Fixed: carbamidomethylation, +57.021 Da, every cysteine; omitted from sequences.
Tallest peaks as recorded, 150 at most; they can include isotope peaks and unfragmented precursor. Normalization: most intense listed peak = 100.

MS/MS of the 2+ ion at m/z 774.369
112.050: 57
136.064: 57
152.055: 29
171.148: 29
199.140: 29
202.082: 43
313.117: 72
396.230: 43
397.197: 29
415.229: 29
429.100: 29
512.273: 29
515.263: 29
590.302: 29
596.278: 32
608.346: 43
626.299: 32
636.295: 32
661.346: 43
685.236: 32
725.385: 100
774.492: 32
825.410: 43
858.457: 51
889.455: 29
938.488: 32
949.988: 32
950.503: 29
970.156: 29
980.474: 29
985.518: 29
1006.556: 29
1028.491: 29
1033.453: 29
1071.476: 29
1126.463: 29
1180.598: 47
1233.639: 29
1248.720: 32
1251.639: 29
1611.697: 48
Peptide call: VVANQIIHMLES(+79.97)N
Chance of being right: 99%
Modified residues: phosphorylation on S12
Elemental formula: C63H107N18O23PS
Bonds covered: 3 of 12
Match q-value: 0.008
Order taken from the database: V1-Q5, I6-M9, E11-N13
Fragment ions:
y_3: 429.100
b_5: 512.273
b_9: 1006.556
y_2-H3PO4: 202.082
y_8-H3PO4: 938.488
y_10-H3PO4: 1180.598
y_11-H3PO4: 1251.639
y_11-H3PO4++: 626.299
b_6-NH3: 608.346
a_2: 171.148
prec-H3PO4++: 725.385

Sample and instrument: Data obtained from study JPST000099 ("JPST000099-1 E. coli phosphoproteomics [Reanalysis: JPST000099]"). Sample species: Escherichia coli. Sample conditions: extract: phosphopeptide enrichment. Proteolysis: trypsin. Instrument of acquisition: TripleTOF 5600.